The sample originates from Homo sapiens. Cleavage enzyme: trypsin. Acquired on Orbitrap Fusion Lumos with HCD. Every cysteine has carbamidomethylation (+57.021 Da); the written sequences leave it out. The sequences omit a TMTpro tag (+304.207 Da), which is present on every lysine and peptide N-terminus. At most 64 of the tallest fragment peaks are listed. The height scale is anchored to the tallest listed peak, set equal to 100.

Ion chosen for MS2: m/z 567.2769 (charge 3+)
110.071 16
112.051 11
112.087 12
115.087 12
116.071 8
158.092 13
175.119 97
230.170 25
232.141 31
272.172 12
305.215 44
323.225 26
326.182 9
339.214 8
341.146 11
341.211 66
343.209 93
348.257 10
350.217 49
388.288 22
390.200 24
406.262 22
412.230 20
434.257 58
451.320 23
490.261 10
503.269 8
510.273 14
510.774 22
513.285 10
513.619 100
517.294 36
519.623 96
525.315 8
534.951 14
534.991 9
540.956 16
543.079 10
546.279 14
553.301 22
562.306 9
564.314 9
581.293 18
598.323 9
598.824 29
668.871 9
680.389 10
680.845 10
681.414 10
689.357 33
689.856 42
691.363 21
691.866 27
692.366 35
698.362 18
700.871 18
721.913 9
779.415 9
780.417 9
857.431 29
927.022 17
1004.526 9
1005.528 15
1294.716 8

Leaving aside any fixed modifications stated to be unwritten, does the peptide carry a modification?
Yes, as follows: oxidation on M2 and phosphorylation on S8.

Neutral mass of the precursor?
1698.809 Da, the result of (m/z minus 1.00728) times 3.

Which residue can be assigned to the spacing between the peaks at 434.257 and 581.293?
The gap equals 147.036 and corresponds to methionine (M) with oxidation, which has a residue mass of 147.035.

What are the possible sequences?
EM(ox)PQDLRS(ph)PAR [high, 99%]

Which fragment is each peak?
112.087 (immonium R-NH3), 158.092 (y1-NH3), 175.119 (y1), 305.215 (tag ion), 326.182 (y3-NH3), 341.146 (internal PQD), 341.211 (y6-H3PO4^2), 343.209 (y3), 390.200 (y6^2), 406.262 (a1), 412.230 (y4-H3PO4), 434.257 (b1), 517.294 (b2-CH4SO), 553.301 (a2), 581.293 (b2), 681.414 (y6-H3PO4), 857.431 (b5-CH4SO)